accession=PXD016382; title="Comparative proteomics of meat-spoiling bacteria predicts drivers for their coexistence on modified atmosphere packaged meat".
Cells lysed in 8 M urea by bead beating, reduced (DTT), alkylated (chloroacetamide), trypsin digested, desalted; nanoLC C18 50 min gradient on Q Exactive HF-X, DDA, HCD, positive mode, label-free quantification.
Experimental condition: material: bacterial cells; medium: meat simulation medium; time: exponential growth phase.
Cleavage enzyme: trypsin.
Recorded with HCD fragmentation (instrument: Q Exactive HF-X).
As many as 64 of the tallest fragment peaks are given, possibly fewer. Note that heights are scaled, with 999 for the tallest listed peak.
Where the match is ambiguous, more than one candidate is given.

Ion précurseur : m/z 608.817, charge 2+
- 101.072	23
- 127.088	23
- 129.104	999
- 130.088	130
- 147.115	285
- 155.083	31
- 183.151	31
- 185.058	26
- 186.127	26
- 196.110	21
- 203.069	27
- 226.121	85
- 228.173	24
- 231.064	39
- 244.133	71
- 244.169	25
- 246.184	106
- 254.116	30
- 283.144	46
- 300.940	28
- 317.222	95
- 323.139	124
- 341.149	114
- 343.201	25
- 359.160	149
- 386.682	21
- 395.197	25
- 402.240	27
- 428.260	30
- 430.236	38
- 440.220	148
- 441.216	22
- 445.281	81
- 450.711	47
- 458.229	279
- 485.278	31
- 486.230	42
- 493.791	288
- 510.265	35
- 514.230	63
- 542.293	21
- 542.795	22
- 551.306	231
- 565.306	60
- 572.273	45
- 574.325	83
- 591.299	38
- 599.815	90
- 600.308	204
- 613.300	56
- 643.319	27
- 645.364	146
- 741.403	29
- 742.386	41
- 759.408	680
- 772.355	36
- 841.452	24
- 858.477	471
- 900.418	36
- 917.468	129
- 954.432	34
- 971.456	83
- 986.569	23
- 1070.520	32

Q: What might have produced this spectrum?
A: DDKVNAEQAVK (confidence 99%)

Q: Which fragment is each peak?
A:
imm Q: 101.072
y1-H2O+: 129.104
y1-NH3+: 130.088
y1+: 147.115
a2+: 203.069
y2-H2O+: 228.173
b2+: 231.064
int DK: 244.133
y2+: 246.184
y3+: 317.222
b3-H2O+: 341.149
int DKV: 343.201
b3+: 359.160
b7++: 386.682
y4-NH3+: 428.260
a4+: 430.236
b4-H2O+: 440.220
y4+: 445.281
b8++: 450.711
b4+: 458.229
y9-NH3++: 485.278
b9++: 486.230
y9++: 493.791
y10-NH3++: 542.795
y10++: 551.306
b5+: 572.273
y5+: 574.325
parent-H2O++: 599.815
parent-NH3++: 600.308
b6+: 643.319
y6+: 645.364
y7-H2O+: 741.403
y7-NH3+: 742.386
y7+: 759.408
b7+: 772.355
y8-NH3+: 841.452
y8+: 858.477
b8+: 900.418
b9-NH3+: 954.432
b9+: 971.456
y9+: 986.569
b10+: 1070.520